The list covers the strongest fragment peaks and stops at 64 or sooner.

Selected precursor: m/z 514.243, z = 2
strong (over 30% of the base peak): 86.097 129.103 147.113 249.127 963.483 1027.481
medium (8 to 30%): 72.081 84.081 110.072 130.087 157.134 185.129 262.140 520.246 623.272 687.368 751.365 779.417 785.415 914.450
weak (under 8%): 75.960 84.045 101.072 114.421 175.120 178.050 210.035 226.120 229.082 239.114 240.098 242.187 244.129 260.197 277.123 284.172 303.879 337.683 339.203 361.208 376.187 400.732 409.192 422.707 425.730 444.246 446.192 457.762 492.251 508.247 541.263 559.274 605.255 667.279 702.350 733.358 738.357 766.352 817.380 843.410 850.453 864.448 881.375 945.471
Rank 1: M[Dioxidation]LKDM[Oxidation]VDK 0.90
Mods: dioxidation on M1 and oxidation on M5
Monoisotopic mass: 1026.4726 Da
Intensity explained: 66%
Protein match: Archaeal thermosome (thsA, A0A060HVX6)
Protein positions: 279-286
Precursor neutral mass: 1026.471 Da
Residues whose order the peaks leave open: none
Peak annotations: 72.08 [immonium V]; 84.08 [immonium K-NH3]; 86.10 [immonium L/I]; 129.10 [y1-H2O]; 130.09 [y1-NH3]; 147.11 [y1]; 244.13 [y2-H2O]; 249.13 [a2]; 262.14 [y2]; 277.12 [b2]; 361.21 [y3]; 376.19 [y6(2+)]; 444.25 [y4-CH4SO]; 492.25 [a4]; 508.25 [y4]; 520.25 [b4]; 559.27 [y5-CH4SO]; 605.26 [y5-H2O]; 623.27 [y5]; 667.28 [b5]; 687.37 [y6-CH4SO]; 702.35 [b6-CH4SO]; 733.36 [y6-H2O]; 738.36 [a6]; 751.37 [y6]; 766.35 [b6]; 817.38 [b7-CH4SO]; 864.45 [y7]; 881.38 [b7]; 1027.48 [p]

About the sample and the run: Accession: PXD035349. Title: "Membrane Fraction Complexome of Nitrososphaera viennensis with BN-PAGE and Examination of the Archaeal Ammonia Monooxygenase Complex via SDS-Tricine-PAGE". The sample comes from Nitrososphaera viennensis EN76. Sample conditions: strain: EN76; material: membrane fraction; medium: freshwater medium with ammonium chloride and pyruvate; setting: continuous bioreactor culture; extract: n-dodecyl-beta-D-maltoside solubilised membrane proteins, gel bands. Digestion enzyme: trypsin. Spectra from Q Exactive HF. Fragments with a clear isotope pattern were recalculated as singly charged ions.